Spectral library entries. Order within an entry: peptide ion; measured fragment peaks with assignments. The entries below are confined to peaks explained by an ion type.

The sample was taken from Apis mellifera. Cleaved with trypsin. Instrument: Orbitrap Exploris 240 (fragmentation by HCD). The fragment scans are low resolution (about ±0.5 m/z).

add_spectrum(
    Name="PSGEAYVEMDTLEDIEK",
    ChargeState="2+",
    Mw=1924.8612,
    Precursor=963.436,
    mz=[147.2, 157.2, 185.2, 224.2, 242.2, 258.2, 276.2, 343.2, 371.2, 389.3, 414.2, 424.2, 442.2, 443.3, 504.3, 577.3, 605.3, 633.4, 704.4, 746.5, 847.5, 1093.6, 1222.7, 1223.6, 1321.8, 1484.9],
    intensity=[345, 464, 615, 363, 453, 646, 324, 433, 999, 309, 301, 240, 772, 230, 558, 571, 534, 349, 233, 212, 324, 268, 552, 209, 337, 213],
    ann=["y1", "a2", "b2", "b3-H2O", "b3", "y2-H2O", "y2", "a4", "b4", "y3", "a5", "b5-H2O", "b5", "b5 iso1", "y4", "a6", "b6", "y5", "b7", "y6", "y7", "y9", "y10", "y10 iso1", "y11", "y12"]
)
Reliability: 0.99

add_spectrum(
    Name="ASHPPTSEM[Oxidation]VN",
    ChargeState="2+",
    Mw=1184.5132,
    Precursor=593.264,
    mz=[110.0, 133.1, 215.1, 232.2, 278.2, 296.3, 595.4, 678.4, 807.5, 808.5, 890.5, 891.5, 954.3, 1025.6],
    intensity=[300, 999, 134, 203, 217, 366, 206, 99, 495, 230, 171, 98, 233, 66],
    ann=["immonium H", "y1", "y2-NH3", "y2", "b3-H2O", "b3", "y5", "b7", "b8", "b8 iso1", "y8", "y8 iso1", "b9", "a10"]
)
Reliability: 0.99